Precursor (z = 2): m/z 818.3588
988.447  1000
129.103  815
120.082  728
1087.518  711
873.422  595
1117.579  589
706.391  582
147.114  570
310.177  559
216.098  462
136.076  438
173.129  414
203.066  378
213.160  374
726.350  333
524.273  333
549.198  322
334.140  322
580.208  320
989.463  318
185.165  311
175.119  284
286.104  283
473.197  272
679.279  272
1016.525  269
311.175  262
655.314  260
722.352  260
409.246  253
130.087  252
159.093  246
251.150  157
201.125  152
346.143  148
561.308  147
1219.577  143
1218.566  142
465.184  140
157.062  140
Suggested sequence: SDTNMVDFAMDVYK (0.99)
Formula: C70H106N16O25S2
Source protein: Eukaryotic translation initiation factor 3 subunit E (EIF3E, P60228)
Protein positions: 46-59
Neutral mass: 1634.703 Da
Order not shown by the fragments: S1-D2, T3-N4
Explained peaks:
988.447  1000 (y8)
129.103  815 (y1-H2O)
120.082  728 (imm F)
1087.518  711 (y9)
873.422  595 (y7)
1117.579  589 (n/a)
706.391  582 (n/a)
147.114  570 (y1)
310.177  559 (y2)
216.098  462 (int. TN)
136.076  438 (imm Y)
173.129  414 (n/a)
203.066  378 (b2)
213.160  374 (n/a)
726.350  333 (y6)
524.273  333 (y4)
549.198  322 (b5)
334.140  322 (int. DFA)
580.208  320 (n/a)
989.463  318 (n/a)
185.165  311 (n/a)
175.119  284 (n/a)
286.104  283 (b3-H2O)
473.197  272 (n/a)
679.279  272 (n/a)
1016.525  269 (n/a)
311.175  262 (n/a)
655.314  260 (y5)
722.352  260 (n/a)
409.246  253 (y3)
130.087  252 (y1-NH3)
159.093  246 (n/a)
251.150  157 (n/a)
201.125  152 (n/a)
346.143  148 (int. MVD)
561.308  147 (n/a)
1219.577  143 (y10 M+1)
1218.566  142 (y10)
465.184  140 (int. DFAM)
157.062  140 (n/a)

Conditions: The sample comes from Homo sapiens. Sample conditions: material: colon mucosa biopsy (sigmoid); clinical group: ulcerative colitis (non-inflamed tissue); method: nanoLC C18, Q Exactive Plus, positive DDA, label-free. The spectra were recorded with HCD fragmentation.